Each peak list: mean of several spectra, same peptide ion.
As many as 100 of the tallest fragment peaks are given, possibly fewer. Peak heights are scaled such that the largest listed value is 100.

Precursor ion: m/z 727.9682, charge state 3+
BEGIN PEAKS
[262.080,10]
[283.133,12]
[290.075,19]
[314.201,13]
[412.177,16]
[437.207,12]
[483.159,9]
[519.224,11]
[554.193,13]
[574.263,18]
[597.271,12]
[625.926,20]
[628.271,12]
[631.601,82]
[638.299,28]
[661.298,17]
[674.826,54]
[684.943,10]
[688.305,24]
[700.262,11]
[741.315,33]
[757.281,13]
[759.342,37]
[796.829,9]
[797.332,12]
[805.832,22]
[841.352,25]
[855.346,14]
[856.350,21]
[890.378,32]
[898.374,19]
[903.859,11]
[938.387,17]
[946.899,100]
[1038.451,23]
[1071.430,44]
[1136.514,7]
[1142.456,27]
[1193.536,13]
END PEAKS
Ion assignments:
- a2, 262.080
- int. PNA, 283.133
- b2, 290.075
- int. PNAE, 412.177
- y3, 437.207
- b4-H2O, 483.159
- y8^2, 519.224
- b5-H2O, 554.193
- y4, 574.263
- y10^2, 597.271
- y17^3, 631.601
- y12^2, 661.298
- y18^3, 684.943
- y5, 688.305
- y13^2, 741.315
- y6, 759.342
- y14-H2O^2, 796.829
- y14-H2O^2 isotope, 797.332
- y14^2, 805.832
- y15^2, 841.352
- y7, 890.378
- y16^2, 898.374
- y9, 1136.514
- y10, 1193.536
Hits:
* EC(+57.02)PNAEC(+57.02)GAGVFMANHFDR 99%
Molecular formula: C90H132N28O30S3
Calculated monoisotopic mass: 2180.8826 Da
Bond coverage: 15 of 18
Order not fixed by the main ion series: G8-A9, F17-R19

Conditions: The sample comes from Zea mays. Fragmentation used: CID.